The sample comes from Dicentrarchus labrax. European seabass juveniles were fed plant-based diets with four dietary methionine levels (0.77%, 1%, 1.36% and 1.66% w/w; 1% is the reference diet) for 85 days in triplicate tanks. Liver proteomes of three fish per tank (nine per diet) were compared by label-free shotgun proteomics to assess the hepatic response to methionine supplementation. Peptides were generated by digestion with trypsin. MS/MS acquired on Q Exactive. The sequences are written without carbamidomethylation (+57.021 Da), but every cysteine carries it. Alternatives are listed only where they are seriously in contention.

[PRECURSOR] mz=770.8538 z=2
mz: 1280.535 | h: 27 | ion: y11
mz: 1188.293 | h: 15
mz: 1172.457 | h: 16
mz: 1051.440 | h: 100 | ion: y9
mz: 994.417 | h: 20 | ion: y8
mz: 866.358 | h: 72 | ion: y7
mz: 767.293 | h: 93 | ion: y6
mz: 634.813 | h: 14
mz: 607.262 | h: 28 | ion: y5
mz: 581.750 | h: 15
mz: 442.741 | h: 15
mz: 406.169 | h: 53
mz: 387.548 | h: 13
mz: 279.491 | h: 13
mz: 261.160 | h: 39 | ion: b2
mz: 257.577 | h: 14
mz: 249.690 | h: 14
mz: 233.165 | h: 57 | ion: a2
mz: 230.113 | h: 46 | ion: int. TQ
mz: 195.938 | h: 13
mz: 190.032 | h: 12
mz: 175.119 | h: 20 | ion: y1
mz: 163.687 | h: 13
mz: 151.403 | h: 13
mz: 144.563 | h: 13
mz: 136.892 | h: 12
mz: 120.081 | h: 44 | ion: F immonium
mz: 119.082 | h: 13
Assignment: FLTQGQVCCNGTR (near certain, 99%)
Modified residues: only the fixed ones
Calculated monoisotopic mass: 1539.6922 Da
Error: +0.5 ppm
Intensity explained: 67%
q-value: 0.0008
Protein: Aldehyde dehydrogenase 9 family, member A1a, tandem duplicate 2 (LOC127350611, A0A8P4JYZ5)
Position in protein: 333-345
Species: Dicentrarchus labrax
Neutral mass: 1539.693 Da
Order taken from the database: F1-L2, T3-Q4, C9-T12